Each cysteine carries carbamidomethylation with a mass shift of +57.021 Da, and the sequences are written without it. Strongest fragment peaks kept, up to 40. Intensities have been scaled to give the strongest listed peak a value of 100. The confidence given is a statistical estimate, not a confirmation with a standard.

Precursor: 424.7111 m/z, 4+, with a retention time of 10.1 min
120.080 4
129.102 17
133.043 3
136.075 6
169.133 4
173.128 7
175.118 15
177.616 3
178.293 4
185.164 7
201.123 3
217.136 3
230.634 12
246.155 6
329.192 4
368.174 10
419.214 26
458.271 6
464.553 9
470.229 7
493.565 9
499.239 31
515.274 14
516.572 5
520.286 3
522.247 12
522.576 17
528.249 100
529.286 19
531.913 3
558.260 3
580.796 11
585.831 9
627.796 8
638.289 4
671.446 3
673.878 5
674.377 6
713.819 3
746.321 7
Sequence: LSSHYRDYVDRER (fairly high)
Modifications: none; Chemical formula: C72H110N24O24; Theoretical neutral mass: 1694.8125 Da; Precursor error: +1.7 ppm; Intensity explained: 51%; Backbone bonds with an ion: 6 of 12; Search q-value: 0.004; Protein: Inactive peptidyl-prolyl cis-trans isomerase FKBP6 (Fkbp6, Q91XW8); Residues: 296-308; Neutral mass: 1694.815 Da; Residues the ladder does not order: H4-D7, Y8-D10, R11-E12
Ion assignments: y12(3+) (528.249); y11(3+) (499.239); y6(2+) (419.214); y1 (175.118); y3(2+) (230.634); y9-NH3(2+) (627.796); y10(3+) (470.229); a2 (173.128); immonium Y (136.075); y4-NH3 (558.260); b2 (201.123)

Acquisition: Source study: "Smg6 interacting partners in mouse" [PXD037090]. The sample analysed here came from Mus musculus. The sample: material: chromatoid body from testis; genotype: Smg6 germ-cell conditional knockout (Ngn3-Cre); extract: DDX4 immunoprecipitation (chromatoid body isolation). The sample was digested using trypsin. Acquisition details: instrument LTQ Orbitrap Elite, fragmentation HCD.